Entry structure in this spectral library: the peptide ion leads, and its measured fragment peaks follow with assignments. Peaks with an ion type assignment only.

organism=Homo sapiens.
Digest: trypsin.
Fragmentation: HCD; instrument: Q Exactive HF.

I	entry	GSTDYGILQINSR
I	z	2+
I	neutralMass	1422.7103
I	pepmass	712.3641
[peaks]
(101.071, 8) <imm. Q>,
(136.076, 55) <imm. Y>,
(145.061, 14) <b(2)>,
(175.119, 20) <y(1)>,
(199.072, 6) <internal-TD-H2O>,
(217.082, 9) <internal-TD>,
(221.092, 5) <internal-YG>,
(228.098, 12) <b(3)-H2O>,
(251.103, 8) <internal-DY-CO>,
(262.151, 6) <y(2)>,
(279.098, 9) <internal-DY>,
(343.125, 9) <b(4)-H2O>,
(361.135, 11) <b(4)>,
(376.194, 16) <y(3)>,
(489.278, 21) <y(4)>,
(506.187, 5) <b(5)-H2O>,
(581.220, 5) <b(6)>,
(617.337, 39) <y(5)>,
(676.294, 5) <b(7)-H2O>,
(730.421, 85) <y(6)>,
(843.505, 21) <y(7)>,
(900.527, 100) <y(8)>,
(1063.592, 32) <y(9)>,
(1178.618, 15) <y(10)>
END
Conf.: confident